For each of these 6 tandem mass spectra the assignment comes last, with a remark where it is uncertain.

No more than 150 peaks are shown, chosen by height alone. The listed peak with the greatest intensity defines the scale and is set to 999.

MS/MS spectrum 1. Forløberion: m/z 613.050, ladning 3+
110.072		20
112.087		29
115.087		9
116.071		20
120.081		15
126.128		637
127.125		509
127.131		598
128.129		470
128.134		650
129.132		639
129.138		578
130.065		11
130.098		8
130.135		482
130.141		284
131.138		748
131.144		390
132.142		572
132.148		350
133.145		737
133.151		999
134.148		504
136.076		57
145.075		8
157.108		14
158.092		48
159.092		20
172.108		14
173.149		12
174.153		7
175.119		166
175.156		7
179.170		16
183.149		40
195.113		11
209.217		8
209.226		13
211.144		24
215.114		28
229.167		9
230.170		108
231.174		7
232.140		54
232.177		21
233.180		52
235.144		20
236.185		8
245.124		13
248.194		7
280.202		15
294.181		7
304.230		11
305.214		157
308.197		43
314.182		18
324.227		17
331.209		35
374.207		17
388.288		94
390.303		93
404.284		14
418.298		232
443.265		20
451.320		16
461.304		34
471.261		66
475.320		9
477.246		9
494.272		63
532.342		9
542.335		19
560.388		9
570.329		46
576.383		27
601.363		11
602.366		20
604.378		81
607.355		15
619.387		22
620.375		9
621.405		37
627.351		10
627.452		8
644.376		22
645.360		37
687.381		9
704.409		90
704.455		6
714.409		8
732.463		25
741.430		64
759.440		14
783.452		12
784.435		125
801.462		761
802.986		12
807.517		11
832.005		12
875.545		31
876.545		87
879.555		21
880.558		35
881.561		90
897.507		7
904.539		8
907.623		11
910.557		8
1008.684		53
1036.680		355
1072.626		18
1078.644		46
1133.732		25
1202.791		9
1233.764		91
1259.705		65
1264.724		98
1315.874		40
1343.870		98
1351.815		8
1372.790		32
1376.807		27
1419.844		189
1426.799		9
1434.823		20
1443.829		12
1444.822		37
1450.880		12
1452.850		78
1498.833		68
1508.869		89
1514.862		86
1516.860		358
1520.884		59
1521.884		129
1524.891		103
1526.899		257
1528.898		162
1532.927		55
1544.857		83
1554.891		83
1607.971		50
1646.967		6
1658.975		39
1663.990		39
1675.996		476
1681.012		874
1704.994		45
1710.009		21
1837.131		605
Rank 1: [TMTpro]-LWK[TMTpro]PPIYVGR (secure, 99%)
Monoisotopic mass: 1836.1271 Da
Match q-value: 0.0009
Source protein: Myomesin-1-like (LOC103061972, A0A9F2QWU4)
Observed mass: 1836.128 Da
Specificity: one end was not made by the enzyme
Identified fragments: tag reporter at 133.15, y7 at 801.46, tag reporter at 131.14, tag reporter at 133.15, tag reporter at 128.13, tag reporter at 129.13, tag reporter at 126.13, precursor at 1837.13, tag reporter at 127.13, tag reporter at 129.14, tag reporter at 132.14, tag reporter at 127.13, tag reporter at 134.15, tag reporter at 130.14, tag reporter at 128.13, tag reporter at 131.14, b3 at 1036.68, tag reporter at 132.15, tag reporter at 130.14, b1 at 418.30, y9 at 1419.84, y1 at 175.12, whole tag at 305.21, y7-17 at 784.44, b6 at 1343.87, a1 at 390.30, y8 at 1233.76, y6 at 704.41, b2 at 604.38, int. PPIY at 471.26, y4 at 494.27, imm Y at 136.08, y2 at 232.14, a3 at 1008.68, y1-17 at 158.09, int. PPIYV at 570.33, int. PPI at 308.20, a6 at 1315.87, y3 at 331.21, imm R-17 at 112.09, y2-17 at 215.11, a2 at 576.38, b4 at 1133.73, imm W at 159.09, y3-17 at 314.18, int. PIY at 374.21, y5 at 607.36, y1-18 at 157.11, int. PPIYVG at 627.35, y4-17 at 477.25, y6-17 at 687.38

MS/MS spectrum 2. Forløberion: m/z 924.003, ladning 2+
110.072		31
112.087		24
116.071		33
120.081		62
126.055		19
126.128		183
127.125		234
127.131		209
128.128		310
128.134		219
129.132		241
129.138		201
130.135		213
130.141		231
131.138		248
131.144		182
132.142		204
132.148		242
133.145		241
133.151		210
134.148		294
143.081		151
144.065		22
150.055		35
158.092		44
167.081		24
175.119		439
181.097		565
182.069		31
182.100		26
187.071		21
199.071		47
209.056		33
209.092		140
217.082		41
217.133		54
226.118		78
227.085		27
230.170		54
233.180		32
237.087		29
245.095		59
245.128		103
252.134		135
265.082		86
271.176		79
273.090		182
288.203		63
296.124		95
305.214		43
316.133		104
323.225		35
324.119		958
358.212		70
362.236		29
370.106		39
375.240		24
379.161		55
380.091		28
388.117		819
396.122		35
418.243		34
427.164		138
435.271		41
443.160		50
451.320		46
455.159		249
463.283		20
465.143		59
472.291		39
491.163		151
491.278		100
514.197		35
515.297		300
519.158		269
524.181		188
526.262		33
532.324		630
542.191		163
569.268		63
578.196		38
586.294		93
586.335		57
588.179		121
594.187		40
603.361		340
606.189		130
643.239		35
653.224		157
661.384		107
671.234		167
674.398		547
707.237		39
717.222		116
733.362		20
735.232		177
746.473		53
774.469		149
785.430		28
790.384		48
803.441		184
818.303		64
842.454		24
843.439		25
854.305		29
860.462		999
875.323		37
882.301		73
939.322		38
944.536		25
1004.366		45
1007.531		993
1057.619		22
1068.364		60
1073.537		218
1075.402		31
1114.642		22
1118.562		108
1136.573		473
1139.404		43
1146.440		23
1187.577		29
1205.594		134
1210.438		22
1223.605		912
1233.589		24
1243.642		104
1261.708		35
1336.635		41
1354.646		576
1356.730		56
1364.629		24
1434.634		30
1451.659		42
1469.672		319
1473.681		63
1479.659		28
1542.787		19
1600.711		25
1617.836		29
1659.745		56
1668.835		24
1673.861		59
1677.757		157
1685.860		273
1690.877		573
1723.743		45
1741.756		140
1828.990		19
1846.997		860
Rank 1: [TMTpro]-GEIGLP[Oxidation]GIGFP[Oxidation]GPSGR (outside chance, 35%) or something unlisted (favoured, 65%)
Observed mass: 1845.991 Da
Identified fragments: precursor at 1847.00, y1 at 175.12, tag reporter at 128.13, tag reporter at 134.15, tag reporter at 131.14, tag reporter at 132.15, tag reporter at 129.13, tag reporter at 133.15, tag reporter at 127.13, tag reporter at 130.14, tag reporter at 128.13, y11 at 1073.54, tag reporter at 130.14, tag reporter at 133.15, tag reporter at 127.13, tag reporter at 132.14, tag reporter at 129.14, tag reporter at 126.13, tag reporter at 131.14, b5 at 774.47, b4 at 661.38, y13 at 1243.64, b2 at 491.28, y6 at 586.29, y6-17 at 569.27, imm F at 120.08, y14 at 1356.73, a5 at 746.47, y8 at 790.38, y1-17 at 158.09, whole tag at 305.21, b10 at 1261.71, b1 at 362.24, b7 at 944.54, imm R-17 at 112.09, b8 at 1057.62, b9 at 1114.64, y7 at 733.36, a2 at 463.28

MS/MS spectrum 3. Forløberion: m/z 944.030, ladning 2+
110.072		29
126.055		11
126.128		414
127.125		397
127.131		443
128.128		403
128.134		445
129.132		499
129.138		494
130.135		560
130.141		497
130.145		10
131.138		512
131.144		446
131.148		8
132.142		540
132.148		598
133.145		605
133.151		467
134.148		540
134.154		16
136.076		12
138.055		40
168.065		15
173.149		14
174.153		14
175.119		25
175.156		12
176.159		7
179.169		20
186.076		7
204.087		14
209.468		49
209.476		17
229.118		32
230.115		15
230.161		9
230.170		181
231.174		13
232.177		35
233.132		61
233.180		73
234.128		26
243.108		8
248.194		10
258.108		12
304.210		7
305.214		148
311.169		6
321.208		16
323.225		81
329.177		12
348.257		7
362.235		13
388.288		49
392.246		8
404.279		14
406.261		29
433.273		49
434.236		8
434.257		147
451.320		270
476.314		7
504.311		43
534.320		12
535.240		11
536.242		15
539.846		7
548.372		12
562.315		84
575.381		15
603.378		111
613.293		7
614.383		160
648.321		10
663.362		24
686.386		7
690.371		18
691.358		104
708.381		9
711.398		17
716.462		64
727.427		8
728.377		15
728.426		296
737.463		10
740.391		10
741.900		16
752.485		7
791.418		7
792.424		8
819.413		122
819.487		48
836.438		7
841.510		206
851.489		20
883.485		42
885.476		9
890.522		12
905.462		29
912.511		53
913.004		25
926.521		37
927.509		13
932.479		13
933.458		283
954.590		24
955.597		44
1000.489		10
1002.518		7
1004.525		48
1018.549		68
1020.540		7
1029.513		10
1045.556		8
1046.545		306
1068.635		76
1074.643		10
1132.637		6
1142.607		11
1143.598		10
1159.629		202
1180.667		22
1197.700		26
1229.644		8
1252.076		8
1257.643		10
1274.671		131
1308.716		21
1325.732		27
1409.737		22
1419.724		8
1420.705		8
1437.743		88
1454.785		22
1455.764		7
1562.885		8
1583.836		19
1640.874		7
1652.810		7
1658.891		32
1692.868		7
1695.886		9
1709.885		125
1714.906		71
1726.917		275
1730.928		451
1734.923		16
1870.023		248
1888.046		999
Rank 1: [TMTpro]-QQ[Deamidated]EQNIINYK[TMTpro] (favoured, 80%) or [TMTpro]-Q[Deamidated]QEQNIINYK[TMTpro] (outside chance, 15%)
Source protein: Alpha-actinin-2 (LOC103049266, A0A9F2WJN7)
Observed mass: 1886.045 Da
Identified fragments (top candidate): tag reporter at 133.15, tag reporter at 132.15, tag reporter at 130.14, tag reporter at 134.15, tag reporter at 132.14, tag reporter at 131.14, tag reporter at 129.13, tag reporter at 130.14, tag reporter at 129.14, tag reporter at 133.15, tag reporter at 131.14, tag reporter at 128.13, tag reporter at 127.13, tag reporter at 126.13, tag reporter at 128.13, tag reporter at 127.13, b6 at 1046.55, y3 at 728.43, b5 at 933.46, y1 at 451.32, y4 at 841.51, b7 at 1159.63, y2 at 614.38, whole tag at 305.21, b4 at 819.41, b3 at 691.36, y9-17 at 1437.74, b2 at 562.32, y6 at 1068.64, a6 at 1018.55, b1 at 433.27, a5 at 905.46, y8 at 1325.73, y5 at 954.59, y9 at 1454.79, y8-17 at 1308.72, y3-17 at 711.40, tag reporter at 134.15, a2 at 534.32, imm Y at 136.08, b7-17 at 1142.61, tag reporter at 130.15, b6-17 at 1029.51, tag reporter at 131.15, a4 at 791.42

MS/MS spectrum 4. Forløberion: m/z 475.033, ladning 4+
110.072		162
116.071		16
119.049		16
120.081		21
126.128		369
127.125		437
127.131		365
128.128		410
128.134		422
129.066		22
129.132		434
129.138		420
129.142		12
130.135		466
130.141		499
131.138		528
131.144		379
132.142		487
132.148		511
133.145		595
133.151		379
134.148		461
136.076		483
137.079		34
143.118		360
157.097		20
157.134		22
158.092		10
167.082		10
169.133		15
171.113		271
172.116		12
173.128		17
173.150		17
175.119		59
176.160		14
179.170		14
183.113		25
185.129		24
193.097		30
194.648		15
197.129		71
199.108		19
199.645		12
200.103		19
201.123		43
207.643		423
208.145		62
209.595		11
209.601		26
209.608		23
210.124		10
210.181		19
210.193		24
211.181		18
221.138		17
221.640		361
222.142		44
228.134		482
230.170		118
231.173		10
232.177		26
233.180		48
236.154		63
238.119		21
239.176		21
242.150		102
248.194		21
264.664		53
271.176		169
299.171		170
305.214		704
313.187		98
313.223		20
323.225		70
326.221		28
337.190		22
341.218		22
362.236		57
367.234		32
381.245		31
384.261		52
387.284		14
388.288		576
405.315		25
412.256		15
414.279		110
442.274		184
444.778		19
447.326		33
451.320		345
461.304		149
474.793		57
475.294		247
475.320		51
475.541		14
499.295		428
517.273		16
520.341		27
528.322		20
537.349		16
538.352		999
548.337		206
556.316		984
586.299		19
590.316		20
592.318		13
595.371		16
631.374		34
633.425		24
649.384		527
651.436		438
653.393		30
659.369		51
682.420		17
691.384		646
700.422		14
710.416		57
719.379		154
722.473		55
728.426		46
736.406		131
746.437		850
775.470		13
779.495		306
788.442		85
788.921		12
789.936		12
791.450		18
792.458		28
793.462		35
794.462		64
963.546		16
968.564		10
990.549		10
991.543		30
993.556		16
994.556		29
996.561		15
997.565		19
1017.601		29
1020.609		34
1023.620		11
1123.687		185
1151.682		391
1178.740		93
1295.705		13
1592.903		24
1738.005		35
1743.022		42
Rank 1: [TMTpro]-HGGYK[TMTpro]PTD[Dehydrated]K[TMTpro] (probable, 85%) or something unlisted (outside chance, 15%)
Monoisotopic mass: 1896.1039 Da
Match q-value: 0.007
Source protein: Creatine kinase M-type (CKM, A0A9F2QYM1)
Observed mass: 1896.103 Da
Identified fragments: b3 at 556.32, y4 at 746.44, whole tag at 305.21, a4 at 691.38, tag reporter at 133.15, tag reporter at 131.14, y3 at 649.38, tag reporter at 132.15, tag reporter at 130.14, tag reporter at 132.14, imm Y at 136.08, tag reporter at 130.14, tag reporter at 134.15, tag reporter at 127.13, tag reporter at 129.13, b2 at 499.30, tag reporter at 128.13, tag reporter at 129.14, tag reporter at 128.13, b5 at 1151.68, tag reporter at 131.14, tag reporter at 133.15, tag reporter at 126.13, tag reporter at 127.13, b1^2 at 221.64, y1 at 451.32, y2 at 548.34, a5 at 1123.69, b1 at 442.27, imm H at 110.07, b4 at 719.38, a1 at 414.28, y5 at 1178.74, int. GGYK[TMTpro] at 710.42, y8^2 at 728.43, b1^2+i at 222.14, y3-18 at 631.37, imm Y+i at 137.08, int. GYK[TMTpro] at 653.39, a3 at 528.32, tag reporter at 129.14

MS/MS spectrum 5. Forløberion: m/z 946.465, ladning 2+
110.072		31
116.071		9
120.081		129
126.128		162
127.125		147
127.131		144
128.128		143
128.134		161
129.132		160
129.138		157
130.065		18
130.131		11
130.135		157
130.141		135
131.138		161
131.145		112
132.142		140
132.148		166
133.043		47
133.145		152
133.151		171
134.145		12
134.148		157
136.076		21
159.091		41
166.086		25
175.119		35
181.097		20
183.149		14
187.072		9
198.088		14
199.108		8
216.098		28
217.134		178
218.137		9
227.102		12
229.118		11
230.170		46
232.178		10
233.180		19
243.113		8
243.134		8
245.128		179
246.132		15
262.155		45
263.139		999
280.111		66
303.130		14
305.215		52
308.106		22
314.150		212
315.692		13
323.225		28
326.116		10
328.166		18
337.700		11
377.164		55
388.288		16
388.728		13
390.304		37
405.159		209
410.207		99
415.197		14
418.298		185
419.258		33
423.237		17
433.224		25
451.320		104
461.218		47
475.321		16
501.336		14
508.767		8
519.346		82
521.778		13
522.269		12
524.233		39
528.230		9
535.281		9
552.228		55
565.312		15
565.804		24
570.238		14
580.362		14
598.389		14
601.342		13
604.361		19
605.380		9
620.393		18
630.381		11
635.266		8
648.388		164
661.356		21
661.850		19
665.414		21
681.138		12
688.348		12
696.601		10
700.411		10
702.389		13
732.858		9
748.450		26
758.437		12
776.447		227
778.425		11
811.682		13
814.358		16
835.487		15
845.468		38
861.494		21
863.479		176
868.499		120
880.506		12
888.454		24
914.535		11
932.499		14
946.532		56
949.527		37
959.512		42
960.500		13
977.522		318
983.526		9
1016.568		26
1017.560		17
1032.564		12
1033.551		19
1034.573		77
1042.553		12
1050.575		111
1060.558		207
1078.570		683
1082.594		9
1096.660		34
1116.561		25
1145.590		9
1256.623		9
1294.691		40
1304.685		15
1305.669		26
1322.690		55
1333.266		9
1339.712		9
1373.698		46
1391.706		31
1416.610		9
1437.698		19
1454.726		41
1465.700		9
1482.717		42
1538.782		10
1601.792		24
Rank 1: [TMTpro]-LTEQSNTPFC[Carbamidomethyl]FPF (secure, 99%)
Monoisotopic mass: 1890.9147 Da
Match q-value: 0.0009
Source protein: Mitogen-activated protein kinase kinase kinase 20 isoform X2 (MAP3K20, A0A9F2N4J0)
Observed mass: 1890.915 Da
Specificity: one end was not made by the enzyme
Identified fragments: y2 at 263.14, b7 at 1078.57, b6 at 977.52, b4 at 776.45, int. PFC[Carbamidomethyl] at 405.16, b7-18 at 1060.56, b1 at 418.30, y2-18 at 245.13, b5 at 863.48, tag reporter at 133.15, tag reporter at 132.15, b3 at 648.39, tag reporter at 126.13, tag reporter at 128.13, tag reporter at 131.14, tag reporter at 129.13, tag reporter at 130.14, tag reporter at 134.15, tag reporter at 129.14, tag reporter at 133.15, tag reporter at 127.13, tag reporter at 127.13, tag reporter at 128.13, tag reporter at 132.14, tag reporter at 130.14, imm F at 120.08, tag reporter at 131.15, a7 at 1050.58, y3 at 410.21, b2 at 519.35, int. FC[Carbamidomethyl]-28 at 280.11, b9 at 1322.69, y4-18 at 552.23, whole tag at 305.22, imm C(cam) at 133.04, b6-18 at 959.51, b10 at 1482.72, a10 at 1454.73, a9 at 1294.69, b5-18 at 845.47, a1 at 390.30, a6 at 949.53, int. QS at 216.10, b9-17 at 1305.67, a4 at 748.45, y1 at 166.09, int. FC[Carbamidomethyl] at 308.11, int. TP-18 at 181.10, a3 at 620.39, y6 at 814.36, y2-18+i at 246.13, b9-18 at 1304.69, a5 at 835.49, b2-18 at 501.34, int. SNT at 303.13, y4 at 570.24, int. QS-18 at 198.09, b6-17 at 960.50, b4-18 at 758.44, tag reporter at 134.15, b3-18 at 630.38, tag reporter at 130.13, b10-17 at 1465.70, int. TP at 199.11

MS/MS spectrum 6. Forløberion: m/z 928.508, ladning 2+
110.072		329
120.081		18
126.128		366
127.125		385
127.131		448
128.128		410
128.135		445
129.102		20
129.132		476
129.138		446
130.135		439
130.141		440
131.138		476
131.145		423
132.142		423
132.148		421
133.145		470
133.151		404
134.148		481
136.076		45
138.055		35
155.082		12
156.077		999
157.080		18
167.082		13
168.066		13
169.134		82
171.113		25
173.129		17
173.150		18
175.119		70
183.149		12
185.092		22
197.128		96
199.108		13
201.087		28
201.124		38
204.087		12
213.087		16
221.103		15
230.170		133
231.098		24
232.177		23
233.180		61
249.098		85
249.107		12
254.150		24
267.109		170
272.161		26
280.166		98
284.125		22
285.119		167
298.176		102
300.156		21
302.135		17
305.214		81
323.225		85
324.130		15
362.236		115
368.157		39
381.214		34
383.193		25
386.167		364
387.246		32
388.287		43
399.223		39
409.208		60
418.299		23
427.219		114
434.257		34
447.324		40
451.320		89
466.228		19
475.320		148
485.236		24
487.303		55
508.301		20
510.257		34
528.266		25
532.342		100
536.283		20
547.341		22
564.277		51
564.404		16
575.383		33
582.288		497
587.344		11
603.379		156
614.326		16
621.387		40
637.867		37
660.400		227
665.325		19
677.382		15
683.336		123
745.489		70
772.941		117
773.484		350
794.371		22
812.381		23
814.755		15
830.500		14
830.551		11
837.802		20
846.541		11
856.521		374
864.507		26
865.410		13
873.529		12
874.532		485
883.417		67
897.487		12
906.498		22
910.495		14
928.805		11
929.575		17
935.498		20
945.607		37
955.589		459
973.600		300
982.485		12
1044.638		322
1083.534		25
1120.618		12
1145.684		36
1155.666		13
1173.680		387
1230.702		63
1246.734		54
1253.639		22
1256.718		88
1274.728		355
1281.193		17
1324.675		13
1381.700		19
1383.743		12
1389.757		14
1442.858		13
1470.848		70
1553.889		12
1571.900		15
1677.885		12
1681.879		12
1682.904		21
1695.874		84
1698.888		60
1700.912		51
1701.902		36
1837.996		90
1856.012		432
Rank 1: [TMTpro]-GLGAGITVAETPVTEH (secure, 99%)
Monoisotopic mass: 1855.0012 Da
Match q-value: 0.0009
Source protein: Nebulette isoform X1 (NEBL, A0A9F2NVJ8)
Observed mass: 1855.001 Da
Specificity: one end was not made by the enzyme
Identified fragments: y1 at 156.08, y5 at 582.29, b7 at 874.53, tag reporter at 134.15, tag reporter at 129.13, tag reporter at 131.14, tag reporter at 133.15, b8-18 at 955.59, tag reporter at 127.13, tag reporter at 129.14, tag reporter at 128.14, tag reporter at 130.14, tag reporter at 130.14, precursor at 1856.01, tag reporter at 131.15, tag reporter at 132.14, tag reporter at 132.15, tag reporter at 128.13, tag reporter at 133.15, b10 at 1173.68, tag reporter at 127.13, b7-18 at 856.52, tag reporter at 126.13, y3 at 386.17, b11 at 1274.73, b6 at 773.48, imm H at 110.07, b9 at 1044.64, b8 at 973.60, b5 at 660.40, y2-18 at 267.11, y2 at 285.12, b4 at 603.38, b2 at 475.32, y6 at 683.34, b1 at 362.24, int. ETPV at 427.22, int. TPV at 298.18, b3 at 532.34, int. TPV-18 at 280.17, int. PV at 197.13, b11-18 at 1256.72, int. PV-28 at 169.13, whole tag at 305.21, a6 at 745.49, b13 at 1470.85, y8 at 883.42, a11 at 1246.73, y5-18 at 564.28, a2 at 447.32, int. TPVT at 399.22, y3-18 at 368.16, int. TV at 201.12, a8 at 945.61, a10 at 1145.68, a4 at 575.38, int. AE at 201.09, int. GIT at 272.16, int. LG at 171.11, y10 at 1083.53, int. GIT-18 at 254.15, int. ET at 231.10, y4 at 485.24, y7 at 812.38, y12 at 1253.64, int. AET-18 at 284.13, y7-18 at 794.37, int. VAE at 300.16, y14 at 1381.70, y6-18 at 665.33, y1+i at 157.08, int. TV-28 at 173.13, int. AET at 302.14, int. ET-18 at 213.09, b14 at 1571.90, int. TP at 199.11, a13 at 1442.86, y8-18 at 865.41, b10-18 at 1155.67, y13 at 1324.68, b14-18 at 1553.89, y9 at 982.49, a7 at 846.54

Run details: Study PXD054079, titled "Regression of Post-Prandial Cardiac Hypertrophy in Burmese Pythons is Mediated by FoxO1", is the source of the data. Origin (species): Python bivittatus. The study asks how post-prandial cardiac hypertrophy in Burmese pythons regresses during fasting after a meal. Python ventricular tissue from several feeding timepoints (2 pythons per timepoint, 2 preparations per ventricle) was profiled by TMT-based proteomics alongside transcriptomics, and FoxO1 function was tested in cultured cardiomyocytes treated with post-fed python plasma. Proteolysis: trypsin. Run on Q Exactive HF-X. Multiply charged fragments may be listed at their singly charged m/z, since the data were charge-deconvoluted.